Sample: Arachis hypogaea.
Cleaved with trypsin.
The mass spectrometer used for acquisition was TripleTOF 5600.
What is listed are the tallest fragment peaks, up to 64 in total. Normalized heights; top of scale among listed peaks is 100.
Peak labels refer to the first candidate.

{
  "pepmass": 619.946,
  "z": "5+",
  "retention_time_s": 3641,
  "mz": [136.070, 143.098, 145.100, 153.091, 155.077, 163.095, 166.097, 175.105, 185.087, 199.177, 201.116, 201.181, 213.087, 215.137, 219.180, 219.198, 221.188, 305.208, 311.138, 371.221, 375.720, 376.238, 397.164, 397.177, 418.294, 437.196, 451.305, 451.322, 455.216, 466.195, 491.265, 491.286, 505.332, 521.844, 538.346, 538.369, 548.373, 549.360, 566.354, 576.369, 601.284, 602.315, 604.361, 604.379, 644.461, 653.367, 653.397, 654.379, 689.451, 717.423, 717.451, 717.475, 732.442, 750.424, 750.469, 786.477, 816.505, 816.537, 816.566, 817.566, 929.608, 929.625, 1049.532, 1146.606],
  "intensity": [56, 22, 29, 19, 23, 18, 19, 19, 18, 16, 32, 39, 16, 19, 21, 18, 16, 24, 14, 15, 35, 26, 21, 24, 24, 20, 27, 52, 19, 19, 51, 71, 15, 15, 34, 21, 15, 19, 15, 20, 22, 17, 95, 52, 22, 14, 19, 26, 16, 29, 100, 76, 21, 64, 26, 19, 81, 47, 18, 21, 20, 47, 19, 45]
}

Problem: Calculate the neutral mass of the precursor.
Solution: Evaluating 5 × (m/z − 1.00728) gives 3094.694 Da.

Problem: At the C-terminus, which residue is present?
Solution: K, lysine.

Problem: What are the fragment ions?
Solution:
m/z 375.720: y4++
m/z 451.322: y1
m/z 491.286: b2
m/z 538.346: y2
m/z 576.369: a3
m/z 602.315: y9++
m/z 604.361: b3
m/z 653.367: y3
m/z 689.451: a4
m/z 717.451: b4
m/z 750.424: y4
m/z 816.505: b5
m/z 929.608: b6
m/z 1049.532: y7
m/z 1146.606: y8

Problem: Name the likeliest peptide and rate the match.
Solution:
* [iTRAQ8plex]-ADLLVLLSDVEGLYSGPPSDPN[Deamidated]SK[iTRAQ8plex]: 95%

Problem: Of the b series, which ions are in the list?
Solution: b2, b3, b4, b5 and b6.

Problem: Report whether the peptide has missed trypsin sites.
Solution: The peptide contains none.